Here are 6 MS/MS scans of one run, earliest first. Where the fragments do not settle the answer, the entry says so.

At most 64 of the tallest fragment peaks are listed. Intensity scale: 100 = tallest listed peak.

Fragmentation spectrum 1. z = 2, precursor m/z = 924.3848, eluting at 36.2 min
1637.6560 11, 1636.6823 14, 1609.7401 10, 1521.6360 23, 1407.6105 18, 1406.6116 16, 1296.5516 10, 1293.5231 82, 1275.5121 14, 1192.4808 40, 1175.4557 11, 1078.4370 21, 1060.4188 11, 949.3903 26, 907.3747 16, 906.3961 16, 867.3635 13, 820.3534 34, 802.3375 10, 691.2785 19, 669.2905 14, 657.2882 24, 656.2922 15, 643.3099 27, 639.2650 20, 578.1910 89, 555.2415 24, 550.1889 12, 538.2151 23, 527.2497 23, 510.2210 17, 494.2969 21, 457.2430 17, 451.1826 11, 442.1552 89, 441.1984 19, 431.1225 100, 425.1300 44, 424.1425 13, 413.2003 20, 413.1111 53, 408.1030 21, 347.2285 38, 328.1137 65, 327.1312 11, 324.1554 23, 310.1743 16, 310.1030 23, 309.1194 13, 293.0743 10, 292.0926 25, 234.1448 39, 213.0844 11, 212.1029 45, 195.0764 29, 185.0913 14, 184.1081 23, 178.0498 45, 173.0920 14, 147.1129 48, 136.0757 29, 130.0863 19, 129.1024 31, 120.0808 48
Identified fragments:
120.0808,imm(F)
129.1024,y1-H2O
130.0863,y1-NH3
136.0757,imm(Y)
147.1129,y1
184.1081,a2
195.0764,b2-NH3
212.1029,b2
309.1194,b3-H2O
310.1030,b3-NH3
310.1743,y2
327.1312,b3
328.1137,internal-PDD
424.1425,b4-H2O
425.1300,b4-NH3
441.1984,internal-PDDI
442.1552,b4
457.2430,y3
527.2497,a5
538.2151,b5-NH3
555.2415,b5
639.2650,b6-NH3
643.3099,y5
656.2922,b6
ID: NPDDITQ[+0.9840]EEC[+57.0215]GEFYK with an M+2 precursor
Match probability: 0.50
Other candidates: NPDDITQEEC[+57.0215]GEFYK with an M+3 precursor, probability 0.40
Either deamidation, or the instrument picked a heavier isotope.
Organism: Homo sapiens

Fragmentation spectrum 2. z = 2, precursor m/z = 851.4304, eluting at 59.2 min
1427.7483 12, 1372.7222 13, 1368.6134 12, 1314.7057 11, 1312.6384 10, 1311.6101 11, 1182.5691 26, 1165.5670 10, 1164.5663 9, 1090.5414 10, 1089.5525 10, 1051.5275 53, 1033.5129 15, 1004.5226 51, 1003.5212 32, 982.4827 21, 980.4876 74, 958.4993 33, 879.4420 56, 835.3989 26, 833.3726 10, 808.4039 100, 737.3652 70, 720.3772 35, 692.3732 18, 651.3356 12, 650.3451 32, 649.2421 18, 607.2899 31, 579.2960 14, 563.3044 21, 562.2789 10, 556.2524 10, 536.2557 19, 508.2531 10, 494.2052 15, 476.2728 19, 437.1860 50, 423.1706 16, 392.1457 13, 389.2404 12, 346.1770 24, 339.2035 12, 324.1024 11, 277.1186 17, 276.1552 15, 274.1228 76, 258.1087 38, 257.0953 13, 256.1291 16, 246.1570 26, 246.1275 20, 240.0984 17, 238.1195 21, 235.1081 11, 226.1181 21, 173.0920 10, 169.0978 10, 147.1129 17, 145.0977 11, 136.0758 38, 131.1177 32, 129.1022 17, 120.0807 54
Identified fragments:
120.0807,imm(F)
129.1022,y1-H2O
147.1129,y1
276.1552,y2
389.2404,y3
476.2728,y4
556.2524,b9²⁺
1311.6101,b11
ID: KM[+15.9949]EEVTETFLSLEK with an M+2 precursor
Match probability: 0.60

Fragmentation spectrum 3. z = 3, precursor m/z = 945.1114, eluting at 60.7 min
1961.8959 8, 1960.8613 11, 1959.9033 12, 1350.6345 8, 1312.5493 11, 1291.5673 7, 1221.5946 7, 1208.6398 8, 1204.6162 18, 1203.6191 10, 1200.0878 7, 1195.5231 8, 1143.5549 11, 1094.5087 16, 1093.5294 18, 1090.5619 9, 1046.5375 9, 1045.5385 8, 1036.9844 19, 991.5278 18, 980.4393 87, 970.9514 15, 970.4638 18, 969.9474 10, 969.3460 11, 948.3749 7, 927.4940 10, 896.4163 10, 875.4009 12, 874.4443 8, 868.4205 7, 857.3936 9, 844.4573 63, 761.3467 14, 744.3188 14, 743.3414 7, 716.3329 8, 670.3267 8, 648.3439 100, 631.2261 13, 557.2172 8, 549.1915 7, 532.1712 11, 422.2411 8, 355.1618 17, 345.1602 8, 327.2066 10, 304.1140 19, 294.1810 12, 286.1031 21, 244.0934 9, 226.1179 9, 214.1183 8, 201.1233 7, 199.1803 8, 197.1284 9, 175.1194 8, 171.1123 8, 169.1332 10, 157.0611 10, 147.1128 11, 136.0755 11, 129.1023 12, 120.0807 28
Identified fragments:
120.0807,imm(F)
129.1023,y1-H2O
147.1128,y1
157.0611,b2-H2O
169.1332,internal-PV-CO
197.1284,internal-PV
214.1183,internal-NV
244.0934,internal-NE
286.1031,b3-H2O
294.1810,y2
304.1140,b3
345.1602,internal-MNV
355.1618,internal-PEQ
422.2411,y3
532.1712,b5-NH3
549.1915,b5
648.3439,y5
743.3414,b7-H2O
744.3188,b7-NH3
761.3467,b7
844.4573,y7
874.4443,b8
980.4393,y17²⁺
991.5278,y8
1036.9844,y18²⁺
1093.5294,y19²⁺
1200.0878,y21²⁺
1959.9033,y17
ID: SSEMNVLIPTEGGDFNEFPVPEQFK with a sodium ion in place of a proton (+21.982 Da) (unlocalised)
Match probability: 0.90
Organism: Homo sapiens

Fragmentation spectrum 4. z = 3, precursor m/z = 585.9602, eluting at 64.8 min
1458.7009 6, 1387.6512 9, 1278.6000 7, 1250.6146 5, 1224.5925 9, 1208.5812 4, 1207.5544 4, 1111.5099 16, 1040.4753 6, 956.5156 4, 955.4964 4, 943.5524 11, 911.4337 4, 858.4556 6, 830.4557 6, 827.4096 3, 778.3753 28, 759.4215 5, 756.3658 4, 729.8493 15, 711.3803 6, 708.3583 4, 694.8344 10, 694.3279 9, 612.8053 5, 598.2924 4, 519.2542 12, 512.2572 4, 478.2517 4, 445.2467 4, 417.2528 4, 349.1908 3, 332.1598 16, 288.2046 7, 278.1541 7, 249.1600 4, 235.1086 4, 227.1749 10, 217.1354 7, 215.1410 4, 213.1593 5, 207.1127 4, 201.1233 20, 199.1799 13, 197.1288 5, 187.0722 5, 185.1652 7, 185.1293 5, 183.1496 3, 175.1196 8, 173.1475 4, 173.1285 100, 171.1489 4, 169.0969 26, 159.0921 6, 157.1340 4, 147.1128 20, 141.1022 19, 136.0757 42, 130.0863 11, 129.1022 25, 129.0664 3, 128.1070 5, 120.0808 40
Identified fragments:
129.1022,y1-H2O
130.0863,y1-NH3
136.0757,imm(Y)
141.1022,internal-PA-CO
147.1128,y1
157.1340,internal-LA-CO
169.0969,internal-PA
173.1285,a2
185.1293,internal-LA
197.1288,internal-TL-H2O
201.1233,b2
207.1127,internal-AY-CO
215.1410,internal-TL
235.1086,internal-AY
278.1541,y2
332.1598,y3-NH3
349.1908,y3
445.2467,internal-IPAY
512.2572,y4
519.2542,y13³⁺
612.8053,y10²⁺
694.3279,y11²⁺
694.8344,y11²⁺ iso1
729.8493,y12²⁺
778.3753,y13²⁺
1040.4753,y8
1111.5099,y9
1207.5544,y10-NH3
1224.5925,y10
1387.6512,y11
1458.7009,y12
ID: SIPAYLAETLYYAMK with a sodium ion in place of a proton (+21.982 Da) (unlocalised)
Match probability: 0.90
Organism: Homo sapiens

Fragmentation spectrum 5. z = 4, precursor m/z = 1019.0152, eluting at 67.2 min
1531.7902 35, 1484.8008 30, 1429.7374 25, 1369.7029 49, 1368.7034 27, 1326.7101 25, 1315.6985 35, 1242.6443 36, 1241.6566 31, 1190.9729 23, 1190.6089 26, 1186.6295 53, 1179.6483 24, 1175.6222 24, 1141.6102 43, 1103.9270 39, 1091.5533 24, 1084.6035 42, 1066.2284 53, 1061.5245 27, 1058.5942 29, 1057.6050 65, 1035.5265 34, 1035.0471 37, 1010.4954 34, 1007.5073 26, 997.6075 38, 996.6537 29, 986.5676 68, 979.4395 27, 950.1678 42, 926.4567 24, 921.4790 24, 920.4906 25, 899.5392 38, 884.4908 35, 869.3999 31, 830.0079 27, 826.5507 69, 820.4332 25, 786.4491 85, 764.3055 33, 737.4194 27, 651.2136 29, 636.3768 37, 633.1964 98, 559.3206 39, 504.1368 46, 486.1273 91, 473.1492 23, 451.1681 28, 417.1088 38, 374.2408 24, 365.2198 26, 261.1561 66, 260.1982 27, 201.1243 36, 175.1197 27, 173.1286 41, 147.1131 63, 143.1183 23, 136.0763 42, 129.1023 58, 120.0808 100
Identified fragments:
120.0808,imm(F)
129.1023,y1-H2O
147.1131,y1
260.1982,y2
417.1088,b4
486.1273,b5-H2O
504.1368,b5
633.1964,b6-H2O
651.2136,b6
764.3055,b7
826.5507,y7
996.6537,y9
1035.0471,y18²⁺
1066.2284,y28³⁺
1103.9270,y29³⁺
1141.6102,y30³⁺
1190.6089,y31³⁺
1484.8008,y13
ID: C[+39.9949]SEGSFLLTTFPRPVTVEPMDQLDDEEGLPEKLVIK
Match probability: 0.35

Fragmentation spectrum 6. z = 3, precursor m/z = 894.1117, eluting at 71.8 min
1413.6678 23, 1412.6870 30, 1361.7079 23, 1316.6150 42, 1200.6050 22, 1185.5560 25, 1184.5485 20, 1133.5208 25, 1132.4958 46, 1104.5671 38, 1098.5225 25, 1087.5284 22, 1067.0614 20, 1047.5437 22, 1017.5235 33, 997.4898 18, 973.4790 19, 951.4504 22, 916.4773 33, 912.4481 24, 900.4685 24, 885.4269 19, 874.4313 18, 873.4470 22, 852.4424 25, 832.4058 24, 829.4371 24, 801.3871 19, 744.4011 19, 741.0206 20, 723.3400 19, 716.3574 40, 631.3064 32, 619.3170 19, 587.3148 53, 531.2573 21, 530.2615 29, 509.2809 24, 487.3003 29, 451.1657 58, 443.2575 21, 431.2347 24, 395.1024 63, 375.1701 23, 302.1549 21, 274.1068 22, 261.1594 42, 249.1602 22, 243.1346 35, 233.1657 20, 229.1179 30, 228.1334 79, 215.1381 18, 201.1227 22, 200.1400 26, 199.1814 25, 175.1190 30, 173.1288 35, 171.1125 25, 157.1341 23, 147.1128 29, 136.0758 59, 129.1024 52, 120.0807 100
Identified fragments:
120.0807,imm(F)
129.1024,y1-H2O
147.1128,y1
261.1594,y2
302.1549,b3
530.2615,y5
631.3064,y6
744.4011,y7
873.4470,y8
1047.5437,b10
1087.5284,y10
1104.5671,b11
1200.6050,y11
ID: MGLIFEVAEGGFLDIDVEITGPDNK with an M+1 precursor
Match probability: 0.90
Bonds covered: 11 of 24 | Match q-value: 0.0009 | Organism: Homo sapiens

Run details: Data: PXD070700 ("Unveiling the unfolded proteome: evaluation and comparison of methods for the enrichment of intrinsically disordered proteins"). Taxonomy: Homo sapiens. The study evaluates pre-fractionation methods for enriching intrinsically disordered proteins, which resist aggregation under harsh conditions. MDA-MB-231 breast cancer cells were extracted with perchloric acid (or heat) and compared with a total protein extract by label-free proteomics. Perchloric acid (5%) or heat extraction of MDA-MB-231 cells; FASP digestion with trypsin; 200 ng peptides on PepMap Neo C18, 65 min gradient, Vanquish Neo with Orbitrap Exploris 240, Top20 DDA HCD. Conditions of this sample: strain: MDA-MB-231; material: cells; health: breast adenocarcinoma; medium: DMEM with 10% fetal bovine serum. The enzyme used for digestion was trypsin. Tandem mass spectra were obtained on Orbitrap Exploris 240 by means of HCD fragmentation.